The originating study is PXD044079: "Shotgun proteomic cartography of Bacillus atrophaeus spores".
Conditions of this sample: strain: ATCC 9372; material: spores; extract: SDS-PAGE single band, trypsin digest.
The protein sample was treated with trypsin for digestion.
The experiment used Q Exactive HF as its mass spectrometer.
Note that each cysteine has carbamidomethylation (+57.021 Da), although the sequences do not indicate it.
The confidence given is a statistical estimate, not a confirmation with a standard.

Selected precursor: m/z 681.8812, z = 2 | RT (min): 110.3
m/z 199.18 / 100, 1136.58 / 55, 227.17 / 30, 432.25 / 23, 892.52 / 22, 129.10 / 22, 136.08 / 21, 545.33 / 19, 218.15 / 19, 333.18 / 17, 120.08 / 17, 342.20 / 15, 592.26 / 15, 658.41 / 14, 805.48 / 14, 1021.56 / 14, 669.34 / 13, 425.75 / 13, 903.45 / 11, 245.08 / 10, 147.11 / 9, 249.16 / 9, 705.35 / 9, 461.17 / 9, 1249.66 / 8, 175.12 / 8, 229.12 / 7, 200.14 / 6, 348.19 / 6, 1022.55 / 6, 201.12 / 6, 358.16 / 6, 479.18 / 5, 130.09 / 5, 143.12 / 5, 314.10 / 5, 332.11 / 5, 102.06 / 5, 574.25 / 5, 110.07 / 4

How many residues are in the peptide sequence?
12 amino acid residues.

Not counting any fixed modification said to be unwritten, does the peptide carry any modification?
None to report.

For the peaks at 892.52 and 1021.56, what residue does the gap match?
They sit 129.04 apart, and that matches glutamate (E) (residue mass 129.04).

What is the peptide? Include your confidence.
LLDESFLIVDAK
Confidence: near certain

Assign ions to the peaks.
102.06 -> imm. E | 120.08 -> imm. F | 129.10 -> y1-H2O | 130.09 -> y1-NH3 | 147.11 -> y1 | 199.18 -> a2 | 200.14 -> y2-H2O | 201.12 -> y2-NH3 | 218.15 -> y2 | 227.17 -> b2 | 229.12 -> int(LD) | 245.08 -> int(DE) | 314.10 -> int(DES-H2O) | 332.11 -> int(DES) | 333.18 -> y3 | 342.20 -> b3 | 348.19 -> int(SFL) | 358.16 -> int(LDE) | 432.25 -> y4 | 479.18 -> int(DESF) | 545.33 -> y5 | 658.41 -> y6 | 705.35 -> b6 | 805.48 -> y7 | 892.52 -> y8 | 1021.56 -> y9 | 1136.58 -> y10 | 1249.66 -> y11

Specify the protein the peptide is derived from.
N-acetyl-gamma-glutamyl-phosphate reductase (argC, A0ABM5LV04), residues 166 to 177.